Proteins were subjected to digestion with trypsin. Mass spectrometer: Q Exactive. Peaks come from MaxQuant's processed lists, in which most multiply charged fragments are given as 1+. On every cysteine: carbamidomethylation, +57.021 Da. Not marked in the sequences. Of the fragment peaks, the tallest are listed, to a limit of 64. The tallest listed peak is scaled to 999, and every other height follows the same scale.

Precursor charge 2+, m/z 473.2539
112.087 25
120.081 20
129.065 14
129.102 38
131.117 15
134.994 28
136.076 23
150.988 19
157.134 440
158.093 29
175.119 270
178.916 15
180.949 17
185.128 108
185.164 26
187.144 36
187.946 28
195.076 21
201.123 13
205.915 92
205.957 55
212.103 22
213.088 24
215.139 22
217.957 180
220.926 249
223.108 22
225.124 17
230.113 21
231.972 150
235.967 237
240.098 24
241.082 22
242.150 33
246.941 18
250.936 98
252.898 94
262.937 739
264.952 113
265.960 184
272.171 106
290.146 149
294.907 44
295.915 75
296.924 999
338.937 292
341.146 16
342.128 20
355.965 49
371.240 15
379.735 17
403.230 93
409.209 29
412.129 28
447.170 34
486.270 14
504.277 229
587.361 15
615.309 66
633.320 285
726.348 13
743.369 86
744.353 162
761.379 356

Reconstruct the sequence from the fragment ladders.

With m/z 473.2539 and charge 2+, the precursor has a neutral mass of 944.493 Da.

y ions, from the C-terminus, starting at water plus a proton (19.018):
y1 175.119: +156.101 = R
y2 290.146: +115.027 = D
y3 403.230: +113.084 = L/I
y4 504.277: +101.047 = T
y5 633.320: +129.043 = E
y6 761.379: +128.059 = Q
Between the last y ion and the whole peptide (MH+): 184.12 = maybe A + L/I; order not shown

Partial sequence: [gap 184.12]QETLDR. Read L as L or I.

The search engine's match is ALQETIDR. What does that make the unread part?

184.12 Da is AL, whose residues add up to 184.121.
Peptide mass: 944.493 Da (calculated).

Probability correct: 0.99
Ion assignments: y1+ = 175.12; y2+ = 290.15; y3+ = 403.23; y4+ = 504.28; y5+ = 633.32; y6+ = 761.38; b2+ = 185.13; y1-NH3+ = 158.09; y4-H2O+ = 486.27; y5-H2O+ = 615.31; y6-H2O+ = 743.37; y6-NH3+ = 744.35; a2+ = 157.13; immonium R-NH3 = 112.09